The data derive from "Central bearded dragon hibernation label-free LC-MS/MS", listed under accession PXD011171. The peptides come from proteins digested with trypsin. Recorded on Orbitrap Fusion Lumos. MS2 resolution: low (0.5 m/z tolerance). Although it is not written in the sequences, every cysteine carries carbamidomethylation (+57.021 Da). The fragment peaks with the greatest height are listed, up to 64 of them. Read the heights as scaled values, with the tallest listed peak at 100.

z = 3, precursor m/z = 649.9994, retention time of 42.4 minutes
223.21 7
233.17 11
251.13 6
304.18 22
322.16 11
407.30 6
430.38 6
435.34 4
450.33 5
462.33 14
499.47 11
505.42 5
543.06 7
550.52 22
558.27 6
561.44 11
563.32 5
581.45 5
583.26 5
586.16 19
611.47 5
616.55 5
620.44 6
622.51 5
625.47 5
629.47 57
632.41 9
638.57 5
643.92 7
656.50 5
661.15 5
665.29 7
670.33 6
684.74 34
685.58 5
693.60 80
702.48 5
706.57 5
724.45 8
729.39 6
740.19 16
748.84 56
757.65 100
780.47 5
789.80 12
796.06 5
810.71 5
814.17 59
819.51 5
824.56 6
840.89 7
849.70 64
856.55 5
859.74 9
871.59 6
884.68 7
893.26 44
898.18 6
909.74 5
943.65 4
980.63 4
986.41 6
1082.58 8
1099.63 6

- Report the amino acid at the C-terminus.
  Arginine, written R.

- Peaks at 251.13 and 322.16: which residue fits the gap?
  Peak-to-peak difference 71.03; matches alanine (A), residue mass 71.04.

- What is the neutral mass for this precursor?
  1946.976 Da, from (m/z − 1.00728) × 3.

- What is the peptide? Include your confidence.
  YSALQQSAPIESQDVRR - confident, 99%

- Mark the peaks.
  y13(2+): 757.65
y12(2+): 693.60
y15(2+): 849.70
y14(2+): 814.17
y11(2+): 629.47
y16(2+): 893.26
b3-18: 304.18
y9(2+): 550.52
y10(2+) or b11-18(2+): 586.16
y13-18(3+): 499.47
b2-18: 233.17
b3: 322.16
y9-17: 1082.58
y3: 430.38
b2: 251.13
y9: 1099.63
b5: 563.32
b13(2+): 702.48
b4: 435.34

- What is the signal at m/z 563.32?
  Ion b5 is the peak at m/z 563.32: the first 5 residues (YSALQ), charge 1+.